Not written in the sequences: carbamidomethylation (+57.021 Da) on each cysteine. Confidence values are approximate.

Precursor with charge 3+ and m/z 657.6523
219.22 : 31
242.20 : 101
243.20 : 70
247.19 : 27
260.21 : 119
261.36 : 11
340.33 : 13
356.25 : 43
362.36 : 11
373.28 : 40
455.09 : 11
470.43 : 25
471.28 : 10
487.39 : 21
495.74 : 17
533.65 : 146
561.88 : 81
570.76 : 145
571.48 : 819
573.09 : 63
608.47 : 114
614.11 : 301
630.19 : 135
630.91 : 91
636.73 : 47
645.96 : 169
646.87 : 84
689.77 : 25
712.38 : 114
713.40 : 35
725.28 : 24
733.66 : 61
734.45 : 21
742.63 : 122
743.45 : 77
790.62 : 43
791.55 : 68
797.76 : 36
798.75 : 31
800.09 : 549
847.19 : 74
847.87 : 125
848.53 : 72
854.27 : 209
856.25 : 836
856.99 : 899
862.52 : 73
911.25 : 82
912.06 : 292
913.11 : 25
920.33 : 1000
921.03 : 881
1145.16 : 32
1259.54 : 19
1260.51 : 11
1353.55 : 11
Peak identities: y2+ +QL at 260.21 | y3+ +I at 373.28 | y4+ +N at 487.39 | y6+ +PQ at 712.38 | b2+ +FV at 247.19 | b10+ at 1259.54 | b10++ at 630.19 | b12++ +PQ at 742.63 | b13++ +N at 800.09 | b14++ +I at 856.25 | b15++ +Q at 920.33 | y2-H2O+ at 242.20 | y3-NH3+ at 356.25 | a2+ at 219.22 | b14-NH3++ or b14-H2O++ at 847.87 | y14-H2O++ or y14-NH3++ at 854.27 | b10+ iso1 at 1260.51
Sequence: FVDTIHMWDNPQNIQL (prob. 0.99)
Modifications: none
Molecular formula: C89H131N23O26S
Theoretical neutral mass: 1969.9356 Da
Precursor error: -0.3 ppm
Explained intensity: 41%
From protein: D-fructose 1,6-bisphosphatase class 2/sedoheptulose 1,7-bisphosphatase (SYNPCC7002_A1301, B1XLK5)
Protein positions: 330-345
Neutral mass: 1969.935 Da

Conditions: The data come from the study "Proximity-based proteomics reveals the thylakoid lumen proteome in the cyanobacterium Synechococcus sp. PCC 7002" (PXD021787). The study's record names Synechococcus sp. and Picosynechococcus sp. PCC 7002. APEX2 proximity labelling was used to map the thylakoid lumen proteome of the cyanobacterium Synechococcus sp. PCC 7002. Biotinylated proteins from cells expressing lumen-targeted PsbU-APEX2 were compared with those from cells expressing cytoplasmic GFP-APEX2 (two independent samples each) by label-free proteomics. Sample conditions: strain: PCC 7002; material: cells; medium: A+ medium, 37 °C, continuous light; treatment: biotin-phenol 2.5 mM 30 min then H2O2 10 mM 1 min (APEX2 labelling); extract: streptavidin enrichment of biotinylated proteins, on-bead trypsin digest. Digestion enzyme: trypsin. Note that the instrument was Q Exactive HF-X. Fragment m/z values are accurate only to about 0.5.